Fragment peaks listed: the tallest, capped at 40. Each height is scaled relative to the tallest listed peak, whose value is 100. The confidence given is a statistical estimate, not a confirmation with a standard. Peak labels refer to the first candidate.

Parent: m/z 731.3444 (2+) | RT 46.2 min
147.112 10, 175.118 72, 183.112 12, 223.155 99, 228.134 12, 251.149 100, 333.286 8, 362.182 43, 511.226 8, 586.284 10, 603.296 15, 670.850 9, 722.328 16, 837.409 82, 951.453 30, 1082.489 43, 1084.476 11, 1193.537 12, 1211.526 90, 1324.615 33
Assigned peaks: 251.149 -> b2; 223.155 -> a2; 1211.526 -> y10; 837.409 -> y7; 175.118 -> y1; 1082.489 -> y9; 362.182 -> b3-H2O; 1324.615 -> y11; 951.453 -> y8; 722.328 -> b6; 603.296 -> y5; 511.226 -> b4
Sequence: HLEMNPHFGSHR [99%]
PTMs: none
Monoisotopic mass: 1460.6732 Da
Error: +0.7 ppm
Explained intensity: 88%
From protein: ATP-dependent RNA helicase A (DHX9, Q08211)
Location: 669-680
Precursor neutral mass: 1460.674 Da
Order not fixed by the main ion series: F8-H11

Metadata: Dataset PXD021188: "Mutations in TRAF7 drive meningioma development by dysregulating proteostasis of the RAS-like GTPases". The sample comes from Homo sapiens. Sample conditions: material: primary meningeal cells; extract: tryptic digest, total proteome. Digestion was done with trypsin. Analysis was carried out on Q Exactive HF.